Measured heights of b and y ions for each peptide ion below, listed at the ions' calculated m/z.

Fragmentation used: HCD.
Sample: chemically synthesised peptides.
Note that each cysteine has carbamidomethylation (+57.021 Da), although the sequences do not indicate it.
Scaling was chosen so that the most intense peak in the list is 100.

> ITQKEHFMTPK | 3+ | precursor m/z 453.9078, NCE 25
147.1128 (3) [y1]; 215.1390 (9) [b2]; 244.1656 (11) [y2]; 312.1647 (1) [y5++]; 345.2133 (3) [y3]; 369.2007 (3) [b6++]
380.6942 (2) [y6++]; 442.7349 (2) [b7++]; 476.2537 (4) [y4]; 509.2629 (8) [y8++]; 558.7789 (4) [b9++]; 573.2922 (21) [y9++]
607.3054 (2) [b10++]; 623.3221 (8) [y5]; 623.8161 (100) [y10++]; 737.3940 (1) [b6]; 760.3810 (3) [y6]; 889.4236 (4) [y7]
1017.5186 (4) [y8]

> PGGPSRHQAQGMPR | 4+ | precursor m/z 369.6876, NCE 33
136.5895 (5) [y2++]; 155.0815 (18) [b2]; 175.1190 (44) [y1]; 212.1030 (9) [b3]; 230.4541 (3) [b7+++]; 272.1717 (100) [y2]
273.1403 (17) [b8+++]; 276.6481 (11) [b6++]; 296.8193 (9) [b9+++]; 330.1683 (5) [y6++]; 339.5055 (2) [b10+++]; 345.1775 (65) [b7++]
358.5127 (2) [b11+++]; 403.2122 (12) [y3]; 409.2068 (47) [b8++]; 422.2158 (12) [y11+++]; 444.7254 (25) [b9++]; 460.2337 (90) [y4]
508.7547 (6) [b10++]; 537.2654 (7) [b11++]; 540.7776 (3) [y9++]; 552.2889 (12) [b6]; 584.2936 (6) [y10++]; 588.2922 (32) [y5]
632.8200 (4) [y11++]; 659.3293 (12) [y6]; 689.3478 (17) [b7]; 787.3879 (2) [y7]; 817.4064 (2) [b8]; 888.4435 (2) [b9]

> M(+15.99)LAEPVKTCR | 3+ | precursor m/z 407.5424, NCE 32
175.1190 (13) [y1]; 218.6023 (2) [y3++]; 261.1267 (7) [b2]; 282.6497 (14) [y4++]; 332.1638 (4) [b3]; 335.1496 (13) [y2]
380.7104 (100) [y6++]; 436.1973 (82) [y3]; 445.2317 (4) [y7++]; 461.2065 (5) [b4]; 480.7502 (16) [y8++]; 537.2922 (9) [y9++]
564.2922 (94) [y4]; 663.3607 (21) [y5]; 760.4134 (45) [y6]; 889.4560 (5) [y7]

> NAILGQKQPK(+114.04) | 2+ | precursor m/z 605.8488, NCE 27
186.0873 (39) [b2]; 261.1557 (9) [y1]; 299.1714 (97) [b3]; 358.2085 (100) [y2]; 412.2554 (11) [b4]; 456.7667 (9) [y7++]
486.2671 (5) [y3]; 513.3087 (17) [y8++]; 548.8273 (14) [y9++]; 597.3355 (13) [b6]; 614.3621 (14) [y4]; 725.4304 (9) [b7]
742.4206 (11) [y5]; 799.4421 (79) [y6]; 853.4890 (41) [b8]; 912.5261 (88) [y7]; 950.5418 (3) [b9]; 1025.6102 (14) [y8]

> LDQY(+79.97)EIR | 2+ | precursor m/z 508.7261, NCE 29
175.1190 (18) [y1]; 229.1183 (20) [b2]; 288.2030 (22) [y2]; 357.1768 (4) [b3]; 394.6706 (19) [y5++]; 417.2456 (10) [y3]
452.1840 (17) [y6++]; 600.2065 (2) [b4]; 660.2753 (53) [y4]; 729.2491 (1) [b5]; 788.3339 (47) [y5]; 903.3608 (100) [y6]

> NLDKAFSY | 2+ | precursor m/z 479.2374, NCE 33
182.0812 (100) [y1]; 228.1343 (20) [b2]; 269.1132 (52) [y2]; 343.1612 (6) [b3]; 416.1816 (3) [y3]; 422.2160 (1) [y7++]
471.2562 (2) [b4]; 487.2187 (2) [y4]; 542.2933 (11) [b5]; 615.3137 (13) [y5]; 689.3617 (5) [b6]; 730.3406 (39) [y6]
776.3937 (2) [b7]; 843.4247 (5) [y7]

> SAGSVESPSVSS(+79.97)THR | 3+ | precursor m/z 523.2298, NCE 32
159.0764 (100) [b2]; 175.1190 (21) [y1]; 216.0979 (29) [b3]; 303.1299 (11) [b4]; 312.1779 (7) [y2]; 383.6658 (3) [y6++]
413.2256 (10) [y3]; 475.7082 (63) [y8++]; 519.2242 (39) [y9++]; 531.2409 (4) [b6]; 580.2239 (8) [y4]; 583.7455 (5) [y10++]
618.2729 (5) [b7]; 633.2797 (4) [y11++]; 667.2559 (25) [y5]; 766.3243 (11) [y6]; 950.4091 (55) [y8]; 1037.4412 (17) [y9]
1166.4838 (4) [y10]

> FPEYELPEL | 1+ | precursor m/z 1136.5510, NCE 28
245.1284 (6) [b2]; 358.1973 (40) [y3]; 374.1711 (15) [b3]; 471.2813 (17) [y4]; 537.2344 (9) [b4]; 666.2770 (53) [b5]
779.3610 (100) [b6]; 1005.4564 (5) [b8]

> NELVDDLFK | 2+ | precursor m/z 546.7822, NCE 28
147.1128 (8) [y1]; 244.0928 (75) [b2]; 294.1812 (15) [y2]; 357.1768 (36) [b3]; 368.6974 (3) [y6++]; 407.2653 (9) [y3]
425.2395 (2) [y7++]; 456.2453 (2) [b4]; 522.2922 (12) [y4]; 637.3192 (54) [y5]; 736.3876 (96) [y6]; 849.4716 (100) [y7]
978.5142 (4) [y8]

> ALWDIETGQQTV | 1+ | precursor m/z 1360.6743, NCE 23
347.1925 (3) [y3]; 475.2511 (5) [y4]; 486.2347 (6) [b4]; 532.2725 (4) [y5]; 599.3188 (15) [b5]; 633.3203 (57) [y6]
728.3614 (27) [b6]; 762.3629 (39) [y7]; 829.4091 (47) [b7]; 875.4469 (14) [y8]; 886.4305 (20) [b8]; 990.4738 (8) [y9]
1014.4891 (79) [b9]; 1142.5476 (100) [b10]; 1176.5531 (17) [y10]; 1243.5953 (73) [b11]

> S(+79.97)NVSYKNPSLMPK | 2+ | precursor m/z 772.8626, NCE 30
147.1128 (7) [y1]; 244.1656 (100) [y2]; 282.0486 (5) [b2]; 375.2061 (15) [y3]; 381.1170 (9) [b3]; 457.7600 (2) [y8++]
468.1490 (1) [b4]; 539.2917 (2) [y9++]; 582.8077 (16) [y10++]; 632.3419 (15) [y11++]; 672.3749 (21) [y6]; 689.3634 (12) [y12++]
786.4178 (20) [y7]; 873.3502 (2) [b7]; 914.5128 (16) [y8]; 1077.5762 (12) [y9]; 1164.6082 (33) [y10]; 1170.5190 (3) [b10]
1301.5596 (10) [b11]

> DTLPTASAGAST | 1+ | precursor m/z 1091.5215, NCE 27
207.0975 (1) [y2]; 217.0819 (2) [b2]; 330.1660 (5) [b3]; 335.1561 (2) [y4]; 406.1932 (3) [y5]; 427.2187 (3) [b4]
493.2253 (12) [y6]; 528.2664 (9) [b5]; 564.2624 (9) [y7]; 599.3035 (18) [b6]; 665.3101 (1) [y8]; 686.3356 (14) [b7]
757.3727 (13) [b8]; 762.3629 (100) [y9]; 814.3941 (14) [b9]; 875.4469 (10) [y10]; 885.4312 (21) [b10]; 972.4633 (7) [b11]